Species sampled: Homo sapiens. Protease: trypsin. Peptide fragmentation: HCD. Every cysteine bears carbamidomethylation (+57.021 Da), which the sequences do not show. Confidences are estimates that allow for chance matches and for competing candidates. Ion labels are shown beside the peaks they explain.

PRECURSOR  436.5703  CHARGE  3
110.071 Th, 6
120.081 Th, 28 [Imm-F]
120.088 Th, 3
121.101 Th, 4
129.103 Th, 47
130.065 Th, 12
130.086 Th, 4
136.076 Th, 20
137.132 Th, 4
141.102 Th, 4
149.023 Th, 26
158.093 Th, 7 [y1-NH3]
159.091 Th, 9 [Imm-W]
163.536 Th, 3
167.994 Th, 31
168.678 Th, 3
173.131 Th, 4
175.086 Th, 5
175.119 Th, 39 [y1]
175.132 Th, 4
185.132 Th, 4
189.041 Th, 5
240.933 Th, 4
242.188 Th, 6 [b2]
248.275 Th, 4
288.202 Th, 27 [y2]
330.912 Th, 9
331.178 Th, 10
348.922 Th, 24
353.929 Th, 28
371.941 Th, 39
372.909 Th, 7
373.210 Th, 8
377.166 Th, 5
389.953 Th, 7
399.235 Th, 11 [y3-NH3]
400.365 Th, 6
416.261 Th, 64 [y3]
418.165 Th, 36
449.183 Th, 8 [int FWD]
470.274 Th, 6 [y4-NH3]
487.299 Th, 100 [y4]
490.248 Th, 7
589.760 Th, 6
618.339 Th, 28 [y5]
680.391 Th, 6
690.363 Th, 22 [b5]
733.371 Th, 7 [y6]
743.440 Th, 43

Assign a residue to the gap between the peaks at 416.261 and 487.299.
The difference is 71.038, which corresponds to alanine (A), residue mass 71.037.

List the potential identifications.
LKFWDMAQLR - almost certain, 98%

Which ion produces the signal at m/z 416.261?
m/z: 416.261 | Ion: y3 | Description: the last 3 residues (QLR), charge 1+

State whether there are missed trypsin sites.
The peptide has 1, after K2.

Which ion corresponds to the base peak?
What appears at m/z 487.299 is y4, namely the last 4 residues (AQLR), charge 1+.

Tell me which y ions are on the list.
y1, y2, y3, y4, y5 and y6.